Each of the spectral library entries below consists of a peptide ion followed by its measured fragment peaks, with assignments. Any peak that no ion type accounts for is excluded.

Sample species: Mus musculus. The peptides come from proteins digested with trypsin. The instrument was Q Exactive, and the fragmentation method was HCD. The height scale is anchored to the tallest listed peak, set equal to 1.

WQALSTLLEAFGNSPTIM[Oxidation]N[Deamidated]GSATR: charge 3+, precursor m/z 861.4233
peak 181.096 I=0.08 int PT-H2O
peak 187.143 I=0.08 int TL-CO
peak 199.107 I=0.12 int PT
peak 201.086 I=0.07 int EA
peak 215.139 I=0.10 int TL
peak 243.133 I=0.20 int LE
peak 259.104 I=0.08 int GNS
peak 276.165 I=0.10 y2+
peak 298.118 I=0.40 b2-NH3+
peak 314.170 I=0.11 int LEA
peak 315.144 I=0.50 b2+
peak 319.140 I=0.07 int FGN
peak 347.203 I=0.10 y3+
peak 369.155 I=0.08 b3-NH3+
peak 386.182 I=0.36 b3+
peak 434.233 I=0.07 y4+
peak 491.256 I=0.87 y5+
peak 499.265 I=0.17 b4+
peak 500.755 I=0.11 y10-CH4SO++
peak 532.754 I=0.59 y10++
peak 567.265 I=0.15 y11-H2O++
peak 576.268 I=0.10 y11++
peak 606.285 I=0.46 y6+
peak 669.334 I=0.07 b6-H2O+
peak 687.344 I=0.14 b6+
peak 689.320 I=0.35 y7-CH4SO+
peak 726.827 I=0.07 y14-NH3++
peak 753.317 I=0.55 y7+
peak 782.417 I=0.12 b7-H2O+
peak 800.431 I=0.29 b7+
peak 802.402 I=0.14 y8-CH4SO+
peak 866.397 I=0.29 y8+
peak 903.453 I=0.11 y9-CH4SO+
peak 913.514 I=0.09 b8+
peak 967.448 I=0.20 y9+
peak 1000.504 I=0.74 y10-CH4SO+
peak 1042.552 I=0.11 b9+
peak 1064.502 I=1.00 y10+
peak 1087.530 I=0.14 y11-CH4SO+
peak 1113.585 I=0.09 b10+
peak 1151.532 I=0.16 y11+
peak 1201.575 I=0.11 y12-CH4SO+
peak 1258.596 I=0.24 y13-CH4SO+
peak 1265.570 I=0.14 y12+
peak 1305.577 I=0.12 y13-NH3+
peak 1322.603 I=0.27 y13+
Estimated probability: 99%

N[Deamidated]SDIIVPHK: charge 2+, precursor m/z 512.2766
peak 72.081 I=0.32 Imm-V
peak 84.081 I=0.26 Imm-K-NH3
peak 86.097 I=0.76 Imm-L/I
peak 88.040 I=0.03 a1+
peak 110.071 I=0.23 Imm-H
peak 129.102 I=0.27 y1-H2O+
peak 130.086 I=0.20 y1-NH3+
peak 147.112 I=0.16 y1+
peak 169.133 I=0.04 int VP-CO
peak 175.071 I=0.19 a2+
peak 185.055 I=0.17 b2-H2O+
peak 197.128 I=0.04 int VP
peak 201.123 I=0.20 int DI-CO
peak 203.065 I=0.17 b2+
peak 207.123 I=0.06 int PH-CO
peak 229.118 I=0.06 int DI
peak 235.118 I=0.48 int PH
peak 266.160 I=0.11 y2-H2O+
peak 284.171 I=0.23 y2+
peak 300.082 I=0.35 b3-H2O+
peak 318.092 I=0.57 b3+
peak 334.186 I=0.03 int VPH
peak 342.202 I=0.04 int DII
peak 363.213 I=0.15 y3-H2O+
peak 381.223 I=1.00 y3+
peak 403.181 I=0.11 a4+
peak 413.165 I=0.03 b4-H2O+
peak 431.176 I=0.12 b4+
peak 480.292 I=0.17 y4+
peak 516.265 I=0.04 a5+
peak 544.260 I=0.03 b5+
peak 593.375 I=0.22 y5+
peak 706.460 I=0.08 y6+
peak 821.486 I=0.06 y7+
Estimated probability: 99%

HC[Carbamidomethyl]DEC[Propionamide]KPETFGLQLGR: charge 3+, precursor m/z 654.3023
peak 158.092 I=0.08 y1-NH3+
peak 175.118 I=0.26 y1+
peak 199.107 I=0.18 int PE-CO
peak 227.102 I=0.21 int PE
peak 232.140 I=0.08 y2+
peak 276.064 I=0.06 int C[Carbamidomethyl]D
peak 298.096 I=0.36 b2+
peak 303.147 I=0.12 int C[Propionamide]K
peak 395.112 I=0.09 b3-H2O+
peak 405.107 I=0.16 int C[Carbamidomethyl]DE
peak 413.123 I=0.10 b3+
peak 473.284 I=0.12 y4+
peak 542.165 I=0.20 b4+
peak 559.303 I=0.13 y10++
peak 579.153 I=0.06 int C[Carbamidomethyl]DEC[Propionamide]
peak 586.366 I=0.08 y5+
peak 643.387 I=0.47 y6+
peak 688.215 I=0.14 a5+
peak 716.211 I=0.27 b5+
peak 790.455 I=0.35 y7+
peak 844.305 I=0.17 b6+
peak 891.503 I=0.56 y8+
peak 912.421 I=0.14 y15++
peak 1002.532 I=0.08 y9-H2O+
peak 1020.546 I=0.22 y9+
peak 1117.598 I=1.00 y10+
Estimated probability: 90%